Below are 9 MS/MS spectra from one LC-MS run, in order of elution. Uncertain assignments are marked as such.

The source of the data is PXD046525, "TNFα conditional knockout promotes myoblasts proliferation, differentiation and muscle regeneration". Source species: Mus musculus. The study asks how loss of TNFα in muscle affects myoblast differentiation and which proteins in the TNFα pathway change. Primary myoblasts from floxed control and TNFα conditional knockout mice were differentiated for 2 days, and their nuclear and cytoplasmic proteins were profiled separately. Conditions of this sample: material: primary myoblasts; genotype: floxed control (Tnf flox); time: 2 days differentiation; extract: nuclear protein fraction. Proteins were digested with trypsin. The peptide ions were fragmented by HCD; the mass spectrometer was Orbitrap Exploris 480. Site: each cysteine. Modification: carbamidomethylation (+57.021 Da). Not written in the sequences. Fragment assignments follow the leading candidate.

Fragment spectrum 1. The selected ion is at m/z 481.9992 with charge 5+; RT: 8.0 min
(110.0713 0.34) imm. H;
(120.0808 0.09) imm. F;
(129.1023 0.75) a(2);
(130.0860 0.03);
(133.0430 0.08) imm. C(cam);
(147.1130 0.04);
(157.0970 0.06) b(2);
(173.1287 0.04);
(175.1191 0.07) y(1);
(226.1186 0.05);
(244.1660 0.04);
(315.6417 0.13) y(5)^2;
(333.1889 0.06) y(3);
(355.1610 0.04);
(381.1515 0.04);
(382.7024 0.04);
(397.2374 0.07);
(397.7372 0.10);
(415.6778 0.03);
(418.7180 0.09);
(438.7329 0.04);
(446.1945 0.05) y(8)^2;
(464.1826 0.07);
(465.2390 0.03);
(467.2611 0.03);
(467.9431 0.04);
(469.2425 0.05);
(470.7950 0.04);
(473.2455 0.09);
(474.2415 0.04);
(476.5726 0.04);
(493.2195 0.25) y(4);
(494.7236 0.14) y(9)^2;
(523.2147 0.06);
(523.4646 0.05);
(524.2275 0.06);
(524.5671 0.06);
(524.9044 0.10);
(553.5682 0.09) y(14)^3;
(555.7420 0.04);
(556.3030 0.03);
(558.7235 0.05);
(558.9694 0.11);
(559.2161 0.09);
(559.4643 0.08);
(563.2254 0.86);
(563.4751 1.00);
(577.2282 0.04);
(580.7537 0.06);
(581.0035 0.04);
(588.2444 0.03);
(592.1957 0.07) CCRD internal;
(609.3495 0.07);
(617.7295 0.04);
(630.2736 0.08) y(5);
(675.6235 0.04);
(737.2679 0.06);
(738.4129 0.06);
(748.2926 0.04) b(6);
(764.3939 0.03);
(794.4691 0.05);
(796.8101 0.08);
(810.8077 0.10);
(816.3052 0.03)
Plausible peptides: {"GVCCRDGRHCCPGGFHCSAR": 0.90}

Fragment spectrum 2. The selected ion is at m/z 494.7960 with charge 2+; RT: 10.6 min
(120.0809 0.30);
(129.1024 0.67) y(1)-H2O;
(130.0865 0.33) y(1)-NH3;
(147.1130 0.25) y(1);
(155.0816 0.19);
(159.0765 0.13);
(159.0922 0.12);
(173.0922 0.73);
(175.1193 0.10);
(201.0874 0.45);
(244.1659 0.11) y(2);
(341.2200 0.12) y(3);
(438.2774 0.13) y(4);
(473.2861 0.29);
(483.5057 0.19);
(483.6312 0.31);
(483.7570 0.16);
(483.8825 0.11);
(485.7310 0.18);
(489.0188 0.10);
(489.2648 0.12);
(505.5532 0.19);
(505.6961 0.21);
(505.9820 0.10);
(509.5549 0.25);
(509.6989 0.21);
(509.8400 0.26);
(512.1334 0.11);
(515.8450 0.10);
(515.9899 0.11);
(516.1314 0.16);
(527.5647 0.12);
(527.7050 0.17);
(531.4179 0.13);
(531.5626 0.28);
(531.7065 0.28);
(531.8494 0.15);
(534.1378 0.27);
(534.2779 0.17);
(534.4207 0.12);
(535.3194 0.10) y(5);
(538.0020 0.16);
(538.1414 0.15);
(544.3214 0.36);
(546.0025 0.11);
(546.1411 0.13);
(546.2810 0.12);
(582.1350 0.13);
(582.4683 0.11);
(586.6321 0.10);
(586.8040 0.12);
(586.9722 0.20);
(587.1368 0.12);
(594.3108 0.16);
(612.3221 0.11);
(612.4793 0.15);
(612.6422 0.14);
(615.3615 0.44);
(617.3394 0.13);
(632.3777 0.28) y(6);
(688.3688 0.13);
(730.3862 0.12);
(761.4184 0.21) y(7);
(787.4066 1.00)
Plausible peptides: {"KVEPPPPPK": 0.90}
Likely interfering peptide: AEGDAAALNR (2+), giving y(1) 175.12, b(2) 201.09, y(4) 473.29, y(5) 544.32, y(6) 615.36, y(7) 730.39, y(8) 787.41

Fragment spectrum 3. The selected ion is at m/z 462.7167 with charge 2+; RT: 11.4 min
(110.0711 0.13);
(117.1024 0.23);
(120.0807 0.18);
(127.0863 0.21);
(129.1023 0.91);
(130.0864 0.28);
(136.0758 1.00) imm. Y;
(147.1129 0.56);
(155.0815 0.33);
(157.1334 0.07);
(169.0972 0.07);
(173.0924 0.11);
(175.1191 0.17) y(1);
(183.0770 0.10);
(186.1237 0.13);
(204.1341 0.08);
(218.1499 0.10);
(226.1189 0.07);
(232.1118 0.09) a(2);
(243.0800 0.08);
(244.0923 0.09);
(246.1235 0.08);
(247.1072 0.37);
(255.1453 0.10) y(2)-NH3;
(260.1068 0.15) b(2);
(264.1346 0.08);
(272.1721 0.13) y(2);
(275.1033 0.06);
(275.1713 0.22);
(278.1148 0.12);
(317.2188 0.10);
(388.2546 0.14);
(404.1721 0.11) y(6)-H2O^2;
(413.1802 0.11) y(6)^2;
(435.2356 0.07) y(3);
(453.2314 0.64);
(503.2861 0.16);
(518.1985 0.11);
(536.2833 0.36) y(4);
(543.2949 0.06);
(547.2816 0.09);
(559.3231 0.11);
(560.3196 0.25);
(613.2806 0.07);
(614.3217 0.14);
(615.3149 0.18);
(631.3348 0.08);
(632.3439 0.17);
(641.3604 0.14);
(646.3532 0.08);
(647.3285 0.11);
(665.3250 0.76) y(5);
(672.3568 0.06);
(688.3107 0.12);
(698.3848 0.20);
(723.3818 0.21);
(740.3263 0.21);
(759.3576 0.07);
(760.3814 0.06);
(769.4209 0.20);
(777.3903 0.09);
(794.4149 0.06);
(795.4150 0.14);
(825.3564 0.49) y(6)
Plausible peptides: {"VCETYPR": 0.99}
Likely interfering peptide: GPAGPSGPVGK (2+), giving y(1) 147.11, b(2) 155.08, y(2) 204.13, b(3) 226.12, y(7) 641.36, y(8) 698.38, y(9) 769.42, b(10) 777.39

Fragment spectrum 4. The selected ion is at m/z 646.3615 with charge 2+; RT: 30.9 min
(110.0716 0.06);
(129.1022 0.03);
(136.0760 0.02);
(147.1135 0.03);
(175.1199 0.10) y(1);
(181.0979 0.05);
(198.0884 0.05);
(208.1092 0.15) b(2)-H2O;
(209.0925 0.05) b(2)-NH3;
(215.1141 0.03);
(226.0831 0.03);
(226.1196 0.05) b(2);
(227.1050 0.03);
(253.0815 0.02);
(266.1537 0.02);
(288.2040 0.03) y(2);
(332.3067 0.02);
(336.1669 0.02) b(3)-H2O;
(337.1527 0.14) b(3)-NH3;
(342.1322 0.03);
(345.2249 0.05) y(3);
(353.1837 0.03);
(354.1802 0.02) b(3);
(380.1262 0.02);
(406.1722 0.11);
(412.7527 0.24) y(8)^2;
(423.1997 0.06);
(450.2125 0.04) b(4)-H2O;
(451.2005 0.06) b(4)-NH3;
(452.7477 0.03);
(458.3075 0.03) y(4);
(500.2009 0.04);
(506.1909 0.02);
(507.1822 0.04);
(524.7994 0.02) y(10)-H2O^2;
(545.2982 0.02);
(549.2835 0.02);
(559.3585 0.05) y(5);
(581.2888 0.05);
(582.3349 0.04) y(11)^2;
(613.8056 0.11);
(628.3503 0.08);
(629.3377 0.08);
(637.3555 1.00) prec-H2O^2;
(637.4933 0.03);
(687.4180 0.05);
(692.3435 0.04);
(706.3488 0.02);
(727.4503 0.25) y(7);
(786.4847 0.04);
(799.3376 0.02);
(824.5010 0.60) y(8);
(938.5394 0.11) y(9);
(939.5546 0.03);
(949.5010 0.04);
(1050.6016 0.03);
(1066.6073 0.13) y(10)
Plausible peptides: {"QPQNPPATIGIR": 0.99}

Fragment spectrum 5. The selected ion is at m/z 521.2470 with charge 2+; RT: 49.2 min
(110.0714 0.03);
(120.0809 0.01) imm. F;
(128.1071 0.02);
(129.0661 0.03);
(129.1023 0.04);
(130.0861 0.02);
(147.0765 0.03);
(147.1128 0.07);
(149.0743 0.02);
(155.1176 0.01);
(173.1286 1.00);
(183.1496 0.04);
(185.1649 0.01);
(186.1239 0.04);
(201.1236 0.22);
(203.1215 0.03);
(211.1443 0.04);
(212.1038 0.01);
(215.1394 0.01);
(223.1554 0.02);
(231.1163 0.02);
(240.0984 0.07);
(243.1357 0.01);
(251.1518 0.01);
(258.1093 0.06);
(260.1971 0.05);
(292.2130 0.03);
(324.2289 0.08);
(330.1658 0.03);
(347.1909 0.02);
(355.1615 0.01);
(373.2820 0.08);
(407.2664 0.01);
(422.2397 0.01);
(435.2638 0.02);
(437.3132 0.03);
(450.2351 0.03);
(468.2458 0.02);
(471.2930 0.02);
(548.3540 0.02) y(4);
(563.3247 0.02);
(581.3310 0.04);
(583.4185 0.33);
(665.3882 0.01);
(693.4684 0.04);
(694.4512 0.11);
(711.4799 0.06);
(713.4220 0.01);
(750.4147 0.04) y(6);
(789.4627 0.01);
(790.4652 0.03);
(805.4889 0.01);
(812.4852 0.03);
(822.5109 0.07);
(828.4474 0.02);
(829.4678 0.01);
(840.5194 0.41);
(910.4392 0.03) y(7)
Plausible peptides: {"MCSDFLIR": 0.90}
Likely interfering peptide: SIEQPILLK (2+), giving y(1) 147.11, b(2) 201.12, y(2) 260.20, b(3) 330.17, y(3) 373.28, y(5) 583.42, y(6) 711.48, y(7) 840.52

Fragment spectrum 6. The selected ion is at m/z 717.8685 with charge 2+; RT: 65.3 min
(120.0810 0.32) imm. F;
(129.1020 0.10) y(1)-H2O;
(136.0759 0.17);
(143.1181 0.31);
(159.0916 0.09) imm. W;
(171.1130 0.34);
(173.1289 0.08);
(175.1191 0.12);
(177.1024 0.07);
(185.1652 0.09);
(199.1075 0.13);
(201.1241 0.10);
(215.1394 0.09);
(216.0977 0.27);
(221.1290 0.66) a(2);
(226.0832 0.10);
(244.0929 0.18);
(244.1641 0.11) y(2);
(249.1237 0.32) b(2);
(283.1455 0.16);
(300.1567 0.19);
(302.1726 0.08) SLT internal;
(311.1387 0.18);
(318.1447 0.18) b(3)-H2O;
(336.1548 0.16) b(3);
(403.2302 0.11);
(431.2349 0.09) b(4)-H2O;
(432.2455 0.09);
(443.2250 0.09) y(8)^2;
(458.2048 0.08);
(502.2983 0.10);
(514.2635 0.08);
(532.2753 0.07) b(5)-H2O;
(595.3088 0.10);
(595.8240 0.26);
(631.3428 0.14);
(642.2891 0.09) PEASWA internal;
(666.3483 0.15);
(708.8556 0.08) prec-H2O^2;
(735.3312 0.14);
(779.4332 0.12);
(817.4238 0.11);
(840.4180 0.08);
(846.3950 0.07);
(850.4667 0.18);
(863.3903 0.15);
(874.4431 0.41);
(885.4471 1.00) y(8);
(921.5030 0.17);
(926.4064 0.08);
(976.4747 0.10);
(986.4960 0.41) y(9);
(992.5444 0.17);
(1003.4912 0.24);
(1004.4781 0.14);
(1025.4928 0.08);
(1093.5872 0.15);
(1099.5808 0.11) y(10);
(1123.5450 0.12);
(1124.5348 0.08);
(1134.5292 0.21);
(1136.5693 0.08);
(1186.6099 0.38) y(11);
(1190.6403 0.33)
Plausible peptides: {"TFSLTPEASWAPK": 0.90}
Likely interfering peptide: YFFLQSVDSDGR (2+), giving y(1) 175.12, b(2) 311.14, b(3) 458.20, y(7) 735.33, y(8) 863.39, y(9) 976.47, y(10) 1123.55

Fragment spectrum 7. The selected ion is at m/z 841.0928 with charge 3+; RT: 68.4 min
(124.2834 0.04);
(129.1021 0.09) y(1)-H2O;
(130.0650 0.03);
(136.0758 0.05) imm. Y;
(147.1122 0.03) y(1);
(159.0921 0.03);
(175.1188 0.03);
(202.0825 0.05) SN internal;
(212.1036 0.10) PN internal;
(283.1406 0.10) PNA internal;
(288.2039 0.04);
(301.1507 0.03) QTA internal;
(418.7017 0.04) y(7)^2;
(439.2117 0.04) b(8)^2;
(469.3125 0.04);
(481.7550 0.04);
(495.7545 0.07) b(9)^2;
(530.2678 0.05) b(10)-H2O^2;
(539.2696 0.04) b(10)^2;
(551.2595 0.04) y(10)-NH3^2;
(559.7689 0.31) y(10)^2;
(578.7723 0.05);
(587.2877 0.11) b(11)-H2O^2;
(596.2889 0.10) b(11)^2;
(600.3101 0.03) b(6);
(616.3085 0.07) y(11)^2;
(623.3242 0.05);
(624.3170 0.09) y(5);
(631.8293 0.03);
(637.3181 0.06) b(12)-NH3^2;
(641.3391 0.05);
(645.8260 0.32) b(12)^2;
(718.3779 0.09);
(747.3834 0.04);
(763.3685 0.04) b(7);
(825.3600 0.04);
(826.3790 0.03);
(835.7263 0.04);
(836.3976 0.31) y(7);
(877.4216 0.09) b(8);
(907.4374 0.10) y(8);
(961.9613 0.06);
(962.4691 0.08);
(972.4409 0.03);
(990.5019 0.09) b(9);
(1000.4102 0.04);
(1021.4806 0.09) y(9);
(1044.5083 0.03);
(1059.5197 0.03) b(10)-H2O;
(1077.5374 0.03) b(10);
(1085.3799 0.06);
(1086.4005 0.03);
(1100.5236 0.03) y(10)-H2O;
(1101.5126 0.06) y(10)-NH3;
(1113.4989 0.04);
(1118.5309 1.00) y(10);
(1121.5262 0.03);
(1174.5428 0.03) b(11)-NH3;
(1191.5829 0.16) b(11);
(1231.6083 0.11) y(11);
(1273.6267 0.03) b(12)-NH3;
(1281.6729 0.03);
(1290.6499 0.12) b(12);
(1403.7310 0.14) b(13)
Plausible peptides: {"KQTAGNYNLSNVLPNAPDMAQFK": 0.99}

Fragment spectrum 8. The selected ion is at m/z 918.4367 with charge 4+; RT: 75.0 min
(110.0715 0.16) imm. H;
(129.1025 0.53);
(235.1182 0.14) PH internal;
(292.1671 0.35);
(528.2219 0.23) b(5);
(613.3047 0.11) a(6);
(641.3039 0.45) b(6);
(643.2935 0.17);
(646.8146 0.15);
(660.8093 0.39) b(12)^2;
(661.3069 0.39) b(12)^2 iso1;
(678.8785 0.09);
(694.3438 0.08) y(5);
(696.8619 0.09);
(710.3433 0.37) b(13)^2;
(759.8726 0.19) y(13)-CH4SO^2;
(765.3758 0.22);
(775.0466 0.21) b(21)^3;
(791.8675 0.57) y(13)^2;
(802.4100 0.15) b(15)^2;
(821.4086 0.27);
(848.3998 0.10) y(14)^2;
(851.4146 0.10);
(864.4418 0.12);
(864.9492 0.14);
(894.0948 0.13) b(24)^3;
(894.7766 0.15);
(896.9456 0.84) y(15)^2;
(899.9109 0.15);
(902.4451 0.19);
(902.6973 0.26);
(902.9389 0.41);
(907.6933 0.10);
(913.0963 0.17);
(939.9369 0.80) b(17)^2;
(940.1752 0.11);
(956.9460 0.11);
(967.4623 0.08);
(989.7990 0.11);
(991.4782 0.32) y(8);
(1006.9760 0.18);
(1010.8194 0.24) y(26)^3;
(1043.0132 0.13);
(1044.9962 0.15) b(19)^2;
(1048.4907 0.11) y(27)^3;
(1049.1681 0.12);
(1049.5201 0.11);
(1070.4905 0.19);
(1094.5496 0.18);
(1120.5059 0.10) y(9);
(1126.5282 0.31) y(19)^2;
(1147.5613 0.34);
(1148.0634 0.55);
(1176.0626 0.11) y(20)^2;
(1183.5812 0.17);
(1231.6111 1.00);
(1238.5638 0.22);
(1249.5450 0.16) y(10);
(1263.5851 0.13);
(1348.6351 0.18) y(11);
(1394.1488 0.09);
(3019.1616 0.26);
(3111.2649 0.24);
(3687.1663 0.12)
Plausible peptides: {"FGGEHIPNSPFHVLACDPLPHVEEPAEM[+15.9949]LQMR": 0.45, "FGGEHIPNSPFHVLACDPLPHVEEPAEMLQM[+15.9949]R": 0.40}
Same sequence; the site is what is uncertain.

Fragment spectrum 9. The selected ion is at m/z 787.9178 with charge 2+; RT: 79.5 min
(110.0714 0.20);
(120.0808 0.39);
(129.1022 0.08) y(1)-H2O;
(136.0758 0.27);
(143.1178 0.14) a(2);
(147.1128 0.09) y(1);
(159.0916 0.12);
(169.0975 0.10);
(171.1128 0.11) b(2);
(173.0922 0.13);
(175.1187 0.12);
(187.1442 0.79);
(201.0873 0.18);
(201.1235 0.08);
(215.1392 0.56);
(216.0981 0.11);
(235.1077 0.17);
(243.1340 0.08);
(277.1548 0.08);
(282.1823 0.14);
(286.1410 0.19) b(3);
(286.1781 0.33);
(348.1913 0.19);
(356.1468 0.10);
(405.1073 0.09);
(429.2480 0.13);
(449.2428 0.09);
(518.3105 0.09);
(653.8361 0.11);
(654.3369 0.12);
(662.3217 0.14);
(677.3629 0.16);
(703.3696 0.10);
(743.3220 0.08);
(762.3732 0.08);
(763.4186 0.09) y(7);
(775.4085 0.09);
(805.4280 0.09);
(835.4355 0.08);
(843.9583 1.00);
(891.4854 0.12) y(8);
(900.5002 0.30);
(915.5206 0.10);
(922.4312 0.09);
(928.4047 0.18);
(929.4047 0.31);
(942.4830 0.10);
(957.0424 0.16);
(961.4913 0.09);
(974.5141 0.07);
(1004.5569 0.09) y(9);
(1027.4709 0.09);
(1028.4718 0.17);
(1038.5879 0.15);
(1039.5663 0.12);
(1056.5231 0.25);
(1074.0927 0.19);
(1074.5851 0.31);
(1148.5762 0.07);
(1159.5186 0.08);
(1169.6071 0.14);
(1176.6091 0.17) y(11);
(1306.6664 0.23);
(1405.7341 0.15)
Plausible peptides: {"GIDLGDIQSSIESIK": 0.90}
Likely interfering peptide: TLAYLLPAIVHINHQPYLER (3+), giving y(1) 175.12, b(2) 215.14, b(3) 286.18, b(4) 449.24, y(5) 677.36, y(7) 942.48, y(8) 1056.52, y(9) 1169.61, y(10) 1306.67, y(11) 1405.73